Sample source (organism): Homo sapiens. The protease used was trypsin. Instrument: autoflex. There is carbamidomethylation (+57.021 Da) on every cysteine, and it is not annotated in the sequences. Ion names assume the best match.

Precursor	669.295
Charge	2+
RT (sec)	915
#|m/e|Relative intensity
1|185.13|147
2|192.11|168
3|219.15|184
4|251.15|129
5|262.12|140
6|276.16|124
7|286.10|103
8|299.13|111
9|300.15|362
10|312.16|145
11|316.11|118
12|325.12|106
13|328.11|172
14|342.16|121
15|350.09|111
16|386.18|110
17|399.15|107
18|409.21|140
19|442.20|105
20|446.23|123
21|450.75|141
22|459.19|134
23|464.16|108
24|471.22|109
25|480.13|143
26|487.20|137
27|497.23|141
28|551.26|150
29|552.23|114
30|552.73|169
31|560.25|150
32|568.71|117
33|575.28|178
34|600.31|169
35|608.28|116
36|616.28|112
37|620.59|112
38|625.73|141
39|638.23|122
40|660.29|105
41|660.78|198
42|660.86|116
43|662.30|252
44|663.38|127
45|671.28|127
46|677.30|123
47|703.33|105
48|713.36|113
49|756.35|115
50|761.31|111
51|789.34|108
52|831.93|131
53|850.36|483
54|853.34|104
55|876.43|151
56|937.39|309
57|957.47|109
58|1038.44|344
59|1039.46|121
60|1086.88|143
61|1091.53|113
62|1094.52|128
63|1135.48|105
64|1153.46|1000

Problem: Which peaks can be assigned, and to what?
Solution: b2 at 185.13 | y2 at 276.16 | b3 at 300.15 | prec-H2O^2 at 660.29 | prec-NH3^2 at 660.78 | y5 at 662.30 | y7 at 850.36 | y8 at 937.39 | y9 at 1038.44 | y10 at 1153.46

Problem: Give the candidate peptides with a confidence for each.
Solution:
  AIDTSGMEEQEK 0.99